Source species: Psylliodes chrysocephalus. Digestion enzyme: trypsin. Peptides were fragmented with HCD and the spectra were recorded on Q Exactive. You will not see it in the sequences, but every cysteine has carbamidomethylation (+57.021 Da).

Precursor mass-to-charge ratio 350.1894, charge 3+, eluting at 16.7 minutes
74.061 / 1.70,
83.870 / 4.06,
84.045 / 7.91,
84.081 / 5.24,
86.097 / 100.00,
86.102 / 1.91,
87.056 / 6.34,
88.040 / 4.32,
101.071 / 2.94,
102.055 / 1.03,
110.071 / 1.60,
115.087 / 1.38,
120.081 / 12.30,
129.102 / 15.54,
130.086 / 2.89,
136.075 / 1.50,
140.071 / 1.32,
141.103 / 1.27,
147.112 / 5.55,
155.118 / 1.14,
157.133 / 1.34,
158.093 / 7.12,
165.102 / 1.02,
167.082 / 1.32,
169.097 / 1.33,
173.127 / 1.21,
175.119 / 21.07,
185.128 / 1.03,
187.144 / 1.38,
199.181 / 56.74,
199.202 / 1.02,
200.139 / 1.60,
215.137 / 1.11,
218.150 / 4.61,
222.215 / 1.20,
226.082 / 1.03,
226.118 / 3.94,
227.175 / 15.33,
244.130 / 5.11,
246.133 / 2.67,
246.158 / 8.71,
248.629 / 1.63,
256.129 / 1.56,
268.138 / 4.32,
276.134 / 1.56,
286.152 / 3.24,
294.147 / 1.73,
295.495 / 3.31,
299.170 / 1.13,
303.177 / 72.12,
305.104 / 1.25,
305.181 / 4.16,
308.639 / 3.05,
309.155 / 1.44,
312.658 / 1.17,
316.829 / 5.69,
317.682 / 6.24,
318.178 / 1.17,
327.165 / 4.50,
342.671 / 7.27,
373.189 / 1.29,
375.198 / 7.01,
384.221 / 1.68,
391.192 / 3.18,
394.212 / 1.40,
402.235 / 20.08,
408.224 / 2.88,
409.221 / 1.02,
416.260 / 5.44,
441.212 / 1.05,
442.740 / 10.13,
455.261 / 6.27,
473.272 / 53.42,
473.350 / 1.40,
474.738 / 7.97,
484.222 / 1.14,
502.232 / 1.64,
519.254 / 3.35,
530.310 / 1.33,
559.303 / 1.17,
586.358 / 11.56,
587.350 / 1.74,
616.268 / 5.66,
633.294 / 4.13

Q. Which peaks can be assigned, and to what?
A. imm Q-NH3 (84.045), imm K-NH3 (84.081), imm L/I (86.097), imm N (87.056), a1 (88.040), imm Q (101.071), imm F (120.081), y1-NH3 (158.093), y1 (175.119), b2-H2O (226.118), b2 (244.130), y2 (246.158), int(FQ) (276.134), y3-NH3 (286.152), y3 (303.177), b5-NH3++ (308.639), b3-H2O (373.189), b3 (391.192), y4 (416.260), b4-NH3 (502.232), b4 (519.254), y5 (530.310), b5-NH3 (616.268), b5 (633.294)

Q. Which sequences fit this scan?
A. DKFQNIGAR
Match confidence: 0.99
Other contenders: n/a